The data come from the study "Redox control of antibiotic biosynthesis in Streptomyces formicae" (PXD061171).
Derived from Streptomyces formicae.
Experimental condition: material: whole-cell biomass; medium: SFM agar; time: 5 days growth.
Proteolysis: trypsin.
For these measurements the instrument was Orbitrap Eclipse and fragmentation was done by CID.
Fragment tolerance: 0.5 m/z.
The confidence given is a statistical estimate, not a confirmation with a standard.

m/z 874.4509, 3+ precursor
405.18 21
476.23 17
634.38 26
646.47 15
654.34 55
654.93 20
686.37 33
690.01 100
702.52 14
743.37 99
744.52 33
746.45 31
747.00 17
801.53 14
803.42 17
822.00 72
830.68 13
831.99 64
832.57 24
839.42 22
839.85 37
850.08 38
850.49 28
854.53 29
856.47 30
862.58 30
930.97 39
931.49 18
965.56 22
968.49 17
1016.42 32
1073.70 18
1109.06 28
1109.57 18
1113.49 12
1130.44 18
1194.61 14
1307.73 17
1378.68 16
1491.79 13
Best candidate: [TMTpro]-SLEPAYTQLALNGSEGPLADDR (0.99)
Modifications: a TMTpro tag on the N-terminus | Formula: C107[13C]7H182N28[15N]2O40 | Matched intensity: 63% | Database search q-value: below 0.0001 | From protein: Oligopeptide ABC transporter, periplasmic oligopeptide-binding protein OppA (KY5_5209, A0A291QFD3) | Taxon: Streptomyces formicae | Neutral mass: 2620.331 Da | Order not fixed by the main ion series: S1-E3, P4-Y6, T7-Q8, S14-E15, P17-L18, D20-R22
Annotation:
405.18 21 y3
476.23 17 y4
634.38 26 b3
646.47 15 ?
654.34 55 b9^2
654.93 20 ?
686.37 33 y6
690.01 100 b10^2
702.52 14 ?
743.37 99 y7
744.52 33 y7 M+1
746.45 31 b11^2
747.00 17 ?
801.53 14 ?
803.42 17 b12^2
822.00 72 ?
830.68 13 ?
831.99 64 b13^2
832.57 24 ?
839.42 22 ?
839.85 37 ?
850.08 38 ?
850.49 28 ?
854.53 29 ?
856.47 30 ?
862.58 30 ?
930.97 39 b15-H2O^2
931.49 18 ?
965.56 22 b6
968.49 17 b16^2
1016.42 32 y10
1073.70 18 b18^2
1109.06 28 b19^2
1109.57 18 ?
1113.49 12 y11-NH3
1130.44 18 y11
1194.61 14 b8
1307.73 17 b9
1378.68 16 b10
1491.79 13 b11